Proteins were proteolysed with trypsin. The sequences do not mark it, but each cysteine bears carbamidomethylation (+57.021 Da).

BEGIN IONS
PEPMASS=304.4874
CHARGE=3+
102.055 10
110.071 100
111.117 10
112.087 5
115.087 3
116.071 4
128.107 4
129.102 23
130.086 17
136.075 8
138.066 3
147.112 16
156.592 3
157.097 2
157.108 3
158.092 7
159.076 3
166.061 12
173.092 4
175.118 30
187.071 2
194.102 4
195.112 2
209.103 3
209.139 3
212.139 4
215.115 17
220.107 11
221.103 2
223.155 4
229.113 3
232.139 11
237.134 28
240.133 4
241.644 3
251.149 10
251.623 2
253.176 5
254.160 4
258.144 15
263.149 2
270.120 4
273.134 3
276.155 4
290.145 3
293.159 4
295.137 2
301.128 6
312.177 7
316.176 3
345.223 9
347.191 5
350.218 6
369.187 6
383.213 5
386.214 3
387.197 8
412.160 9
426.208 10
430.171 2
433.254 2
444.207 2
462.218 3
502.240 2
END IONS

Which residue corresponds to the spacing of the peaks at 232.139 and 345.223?
Between the peaks lies a gap of 113.084, matching leucine or isoleucine (L/I), for which the residue mass is 113.084.

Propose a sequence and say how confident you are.
HYEHLGR, probability 98%

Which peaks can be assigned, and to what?
102.055  imm. E
110.071  imm. H
112.087  imm. R-NH3
136.075  imm. Y
157.108  y1-H2O
158.092  y1-NH3
175.118  y1
215.115  y2-NH3
232.139  y2
241.644  y4^2+
273.134  a2
301.128  b2
345.223  y3
412.160  b3-H2O
430.171  b3

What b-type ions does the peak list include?
b2 and b3.

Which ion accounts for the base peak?
The peak at m/z 110.071 is imm. H: the immonium ion of histidine.

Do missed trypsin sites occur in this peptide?
The peptide contains none.

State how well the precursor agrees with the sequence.
Theoretical m/z = 304.4876, thus error = -0.6 ppm.